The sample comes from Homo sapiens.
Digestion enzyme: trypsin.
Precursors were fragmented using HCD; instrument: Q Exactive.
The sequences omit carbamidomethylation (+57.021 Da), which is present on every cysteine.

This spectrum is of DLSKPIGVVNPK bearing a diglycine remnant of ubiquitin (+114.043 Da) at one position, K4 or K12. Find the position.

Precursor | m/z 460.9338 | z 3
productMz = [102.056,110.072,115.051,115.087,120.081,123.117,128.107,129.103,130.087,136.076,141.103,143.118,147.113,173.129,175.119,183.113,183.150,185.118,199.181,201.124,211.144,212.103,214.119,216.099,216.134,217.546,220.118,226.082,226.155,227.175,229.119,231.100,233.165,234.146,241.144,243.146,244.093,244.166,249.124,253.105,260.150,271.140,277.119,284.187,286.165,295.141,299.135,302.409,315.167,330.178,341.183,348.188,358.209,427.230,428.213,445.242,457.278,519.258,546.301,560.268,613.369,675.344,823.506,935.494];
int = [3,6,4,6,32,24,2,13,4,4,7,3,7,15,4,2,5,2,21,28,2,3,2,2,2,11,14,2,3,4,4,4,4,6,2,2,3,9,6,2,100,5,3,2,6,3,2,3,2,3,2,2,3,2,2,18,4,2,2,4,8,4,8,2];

Modification site K4, peptide DLSK[+114.0429]PIGVVNPK. For y2 at 244.166, y6 at 613.369 and y8 at 823.506, K4 gives a match and placement on K12 gives none.

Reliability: 0.99
Ions assigned: 129.103 -> y1-H2O, 130.087 -> y1-NH3, 147.113 -> y1, 201.124 -> a2, 226.155 -> y2-H2O, 229.119 -> b2, 244.166 -> y2, 341.183 -> y3-NH3, 358.209 -> y3, 457.278 -> y4, 613.369 -> y6, 823.506 -> y8